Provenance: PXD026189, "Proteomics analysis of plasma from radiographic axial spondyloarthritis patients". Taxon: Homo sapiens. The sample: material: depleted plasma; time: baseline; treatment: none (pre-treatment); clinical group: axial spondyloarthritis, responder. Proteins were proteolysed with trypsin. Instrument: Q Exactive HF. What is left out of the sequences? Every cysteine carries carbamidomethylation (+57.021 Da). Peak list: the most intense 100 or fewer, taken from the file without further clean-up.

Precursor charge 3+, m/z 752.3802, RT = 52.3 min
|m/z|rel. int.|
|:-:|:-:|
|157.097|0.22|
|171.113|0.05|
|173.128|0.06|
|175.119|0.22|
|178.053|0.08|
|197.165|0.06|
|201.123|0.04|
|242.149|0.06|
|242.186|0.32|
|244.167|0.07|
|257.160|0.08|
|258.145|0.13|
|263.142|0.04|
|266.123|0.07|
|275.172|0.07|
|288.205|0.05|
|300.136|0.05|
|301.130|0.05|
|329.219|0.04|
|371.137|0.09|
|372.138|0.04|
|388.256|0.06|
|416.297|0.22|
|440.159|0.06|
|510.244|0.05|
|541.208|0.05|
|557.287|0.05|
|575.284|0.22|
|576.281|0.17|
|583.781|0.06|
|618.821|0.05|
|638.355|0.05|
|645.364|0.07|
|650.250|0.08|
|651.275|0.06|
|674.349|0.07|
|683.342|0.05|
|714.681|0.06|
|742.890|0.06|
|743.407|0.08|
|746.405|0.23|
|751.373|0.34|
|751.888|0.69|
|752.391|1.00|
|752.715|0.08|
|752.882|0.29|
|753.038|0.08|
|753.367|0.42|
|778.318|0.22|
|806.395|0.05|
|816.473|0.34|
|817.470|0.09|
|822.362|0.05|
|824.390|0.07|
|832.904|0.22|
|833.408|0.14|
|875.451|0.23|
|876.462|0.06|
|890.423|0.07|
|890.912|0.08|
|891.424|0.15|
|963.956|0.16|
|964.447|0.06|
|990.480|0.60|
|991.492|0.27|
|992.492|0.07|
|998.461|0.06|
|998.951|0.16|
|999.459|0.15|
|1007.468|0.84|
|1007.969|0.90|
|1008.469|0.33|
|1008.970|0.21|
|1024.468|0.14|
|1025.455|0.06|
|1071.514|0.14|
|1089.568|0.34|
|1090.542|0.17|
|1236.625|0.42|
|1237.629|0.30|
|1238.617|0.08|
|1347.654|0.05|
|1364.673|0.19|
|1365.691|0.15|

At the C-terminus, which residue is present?
R = arginine.

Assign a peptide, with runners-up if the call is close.
LKSFDYHQFVDETNDKIR - 90%

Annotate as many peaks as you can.
* 175.119 = y1
* 242.186 = b2
* 257.160 = y4-H2O^2+
* 266.123 = internal HQ
* 288.205 = y2
* 301.130 = internal YH
* 329.219 = b3
* 416.297 = y3
* 510.244 = b8^2+
* 583.781 = b9^2+
* 618.821 = y10^2+
* 645.364 = y5
* 714.681 = y17^3+
* 746.405 = y6
* 824.390 = y13-NH3^2+
* 832.904 = y13^2+
* 833.408 = y13^2+ isotope
* 875.451 = y7
* 890.423 = y14^2+
* 891.424 = b7
* 963.956 = y15^2+
* 990.480 = y8
* 991.492 = y8 isotope
* 992.492 = y8 2nd isotope
* 998.461 = y16-H2O^2+
* 998.951 = y16-NH3^2+
* 999.459 = y16-NH3^2+ isotope
* 1007.468 = y16^2+
* 1007.969 = y16^2+ isotope
* 1008.469 = y16^2+ 2nd isotope
* 1008.970 = y16^2+ 3rd isotope
* 1071.514 = y17^2+
* 1089.568 = y9
* 1236.625 = y10
* 1237.629 = y10 isotope
* 1347.654 = y11-NH3
* 1364.673 = y11